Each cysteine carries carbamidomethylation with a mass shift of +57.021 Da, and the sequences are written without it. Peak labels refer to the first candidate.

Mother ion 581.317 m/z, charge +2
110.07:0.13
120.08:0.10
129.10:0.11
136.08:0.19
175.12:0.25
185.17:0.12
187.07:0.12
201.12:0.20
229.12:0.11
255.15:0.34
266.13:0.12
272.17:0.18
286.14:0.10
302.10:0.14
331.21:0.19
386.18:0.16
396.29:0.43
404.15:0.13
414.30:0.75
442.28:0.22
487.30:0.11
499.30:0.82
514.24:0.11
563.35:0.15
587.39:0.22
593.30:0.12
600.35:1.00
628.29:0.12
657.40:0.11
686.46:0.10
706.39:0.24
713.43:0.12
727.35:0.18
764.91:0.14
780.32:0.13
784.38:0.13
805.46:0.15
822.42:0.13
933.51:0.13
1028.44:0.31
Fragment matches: 175.12 [y1] | 331.21 [y3] | 593.30 [y5] | 706.39 [y6] | 805.46 [y7] | 933.51 [y9] | 229.12 [b2] | 286.14 [b3] | 201.12 [a2] | 120.08 [imm(F)]
Candidate peptides: {"LDGAVIFDGVR": "99%"}
Modifications: none | Monoisotopic mass: 1160.6190 Da | Cleavages seen: 7 of 10 | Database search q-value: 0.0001 | From protein: Mannose-1-phosphate guanylyltransferase (manB, L7N6A5) | Taxon: Mycobacterium tuberculosis
Probable co-eluting peptide: TFHQGGVGEDITGGLPR (3+), giving 272.17 [y2] | 386.18 [b3] | 442.28 [y4] | 499.30 [y5] | 514.24 [b4] | 600.35 [y6] | 628.29 [b6] | 713.43 [y7] | 727.35 [b7] | 784.38 [b8] | 1028.44 [b10]

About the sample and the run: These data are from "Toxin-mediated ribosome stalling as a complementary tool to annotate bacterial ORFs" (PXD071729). Taxon: Mycobacterium tuberculosis H37Rv. For digestion, trypsin was used. Which instrument? Orbitrap Eclipse.